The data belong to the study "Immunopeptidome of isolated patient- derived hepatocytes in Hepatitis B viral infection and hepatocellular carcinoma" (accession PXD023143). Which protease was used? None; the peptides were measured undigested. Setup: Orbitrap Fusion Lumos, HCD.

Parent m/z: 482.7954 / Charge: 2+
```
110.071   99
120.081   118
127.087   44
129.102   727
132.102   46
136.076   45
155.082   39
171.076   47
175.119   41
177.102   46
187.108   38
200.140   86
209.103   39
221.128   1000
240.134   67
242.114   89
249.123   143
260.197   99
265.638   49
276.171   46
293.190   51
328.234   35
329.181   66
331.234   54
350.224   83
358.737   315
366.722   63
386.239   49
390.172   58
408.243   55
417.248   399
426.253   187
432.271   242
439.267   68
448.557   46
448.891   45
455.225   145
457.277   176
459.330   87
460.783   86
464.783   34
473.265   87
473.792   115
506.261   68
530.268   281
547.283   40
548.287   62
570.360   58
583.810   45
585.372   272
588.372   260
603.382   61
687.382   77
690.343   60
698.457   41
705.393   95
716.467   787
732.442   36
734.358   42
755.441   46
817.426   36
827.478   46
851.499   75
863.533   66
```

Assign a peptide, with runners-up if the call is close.
TFKEKAKL
Confidence: high

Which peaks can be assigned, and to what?
immonium F at 120.081 | y1 at 132.102 | internal KA at 200.140 | a2 at 221.128 | b2 at 249.123 | y2 at 260.197 | internal FK at 276.171 | internal KAK at 328.234 | internal EKA at 329.181 | y3 at 331.234 | y6-NH3^2 at 350.224 | y6^2 at 358.737 | internal KEK at 386.239 | b7-H2O^2 at 408.243 | b7^2 at 417.248 | y7^2 at 432.271 | internal KEKA at 457.277 | y4 at 459.330 | p-H2O^2 at 473.792 | b4 at 506.261 | y5-H2O at 570.360 | y5 at 588.372 | b6-H2O at 687.382 | y6-H2O at 698.457 | b6 at 705.393 | y6 at 716.467 | y7 at 863.533

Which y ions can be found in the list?
y1, y2, y3, y4, y5, y6 and y7.